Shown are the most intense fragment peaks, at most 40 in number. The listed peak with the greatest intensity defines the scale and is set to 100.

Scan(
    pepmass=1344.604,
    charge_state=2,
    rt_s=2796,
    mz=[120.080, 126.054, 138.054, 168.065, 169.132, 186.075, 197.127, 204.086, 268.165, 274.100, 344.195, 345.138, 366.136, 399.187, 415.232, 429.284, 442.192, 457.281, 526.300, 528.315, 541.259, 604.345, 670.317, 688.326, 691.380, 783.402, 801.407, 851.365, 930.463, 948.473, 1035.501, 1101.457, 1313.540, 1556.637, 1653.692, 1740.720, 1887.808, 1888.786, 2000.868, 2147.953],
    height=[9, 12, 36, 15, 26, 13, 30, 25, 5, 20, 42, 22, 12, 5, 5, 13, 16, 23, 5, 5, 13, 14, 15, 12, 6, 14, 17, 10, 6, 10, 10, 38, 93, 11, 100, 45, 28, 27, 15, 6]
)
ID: TGDAPVFLFSPGWPDSYSNRVDC(+57.02)T (near certain)
Modified residues: carbamidomethylation on C23
Theoretical neutral mass: 2687.1962 Da
Backbone bonds with an ion: 12 of 23
Protein match: Cubilin (CUBN, O60494)
Position in protein: 1984-2007
Organism: Homo sapiens
Residues the ladder does not order: T1-D3, G12-W13, P14-D15, S16-Y17, S18-T24
Fragment annotation: 120.080 -> immonium F, 169.132 -> int PV-CO, 197.127 -> int PV, 268.165 -> int APV, 274.100 -> b3, 344.195 -> int PVF, 345.138 -> b4, 415.232 -> int APVF, 442.192 -> b5, 457.281 -> int PVFL, 541.259 -> b6, 604.345 -> int PVFLF, 670.317 -> b7-H2O, 688.326 -> b7, 691.380 -> int PVFLFS, 783.402 -> b8-H2O, 801.407 -> b8, 851.365 -> y7, 930.463 -> b9-H2O, 948.473 -> b9, 1035.501 -> b10, 1101.457 -> y9, 1313.540 -> y11, 1556.637 -> y13, 1653.692 -> y14, 1740.720 -> y15, 1887.808 -> y16, 2000.868 -> y17, 2147.953 -> y18

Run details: The sample was sourced from Homo sapiens. Sample details: material: urine; clinical group: healthy; extract: protein fraction (ultrafiltration retentate, digested); fraction: fraction 3-5; method: LC-MS/MS, Q Exactive. For these spectra the fragmentation method was HCD.